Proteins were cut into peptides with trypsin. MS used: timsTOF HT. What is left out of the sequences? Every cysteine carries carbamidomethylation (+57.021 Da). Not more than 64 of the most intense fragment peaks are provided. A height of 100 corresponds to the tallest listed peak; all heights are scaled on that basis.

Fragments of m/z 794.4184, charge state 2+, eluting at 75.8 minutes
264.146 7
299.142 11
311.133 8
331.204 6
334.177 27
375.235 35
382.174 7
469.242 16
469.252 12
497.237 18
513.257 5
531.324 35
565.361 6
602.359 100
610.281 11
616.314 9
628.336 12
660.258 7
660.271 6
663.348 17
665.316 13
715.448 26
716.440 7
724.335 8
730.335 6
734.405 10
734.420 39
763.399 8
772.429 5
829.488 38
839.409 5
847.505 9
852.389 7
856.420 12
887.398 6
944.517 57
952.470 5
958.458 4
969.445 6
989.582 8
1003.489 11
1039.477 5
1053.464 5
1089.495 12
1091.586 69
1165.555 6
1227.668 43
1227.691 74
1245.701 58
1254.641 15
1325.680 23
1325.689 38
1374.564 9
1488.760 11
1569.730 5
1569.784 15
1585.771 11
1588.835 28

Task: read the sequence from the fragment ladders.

Converting the precursor at m/z 794.4184 (2+) to neutral mass gives 1586.822 Da.

y series, read from the C-terminus, starting from water plus a proton (19.018):
y ion 375.235: +356.217 = a gap, not read here
y ion 531.324: +156.089 = a gap, perhaps R, or G + V
y ion 602.359: +71.035 = A
y ion 715.448: +113.089 = L/I
y ion 829.488: +114.040 = N
y ion 944.517: +115.029 = D
y ion 1091.586: +147.069 = F
y ion 1254.641: +163.055 = Y
y ion 1325.689: +71.048 = A
y ion 1488.760: +163.071 = Y
Subtract the last y ion from the whole peptide (MH+): 99.07 = V

b ions: N-terminus first, starting mass one proton (1.007):
b ion 334.177: +333.170 = a gap, not read here
b ion 497.237: +163.060 = Y

The steps fix VYAYFDNLA<156.089><356.217>, where a mass stands for residues that they leave open. L = Leu or Ile.

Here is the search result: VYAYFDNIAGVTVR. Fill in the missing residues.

- GV: calculated 156.090, observed 156.089
- TVR: calculated 356.217, observed 356.217
Peptide mass: 1586.809 Da (calculated).

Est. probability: 99%
Peak labels: 602.359 y(6) | 1091.586 y(10) | 944.517 y(9) | 1325.689 y(12) | 829.488 y(8) | 375.235 y(3) | 531.324 y(5) | 334.177 b(3) | 715.448 y(7) | 497.237 b(4) | 663.348 y(12)++ | 469.242 a(4) | 1254.641 y(11) | 1488.760 y(13) | 382.174 internal AYF | 969.445 b(8)-NH3 | 1039.477 b(9)-H2O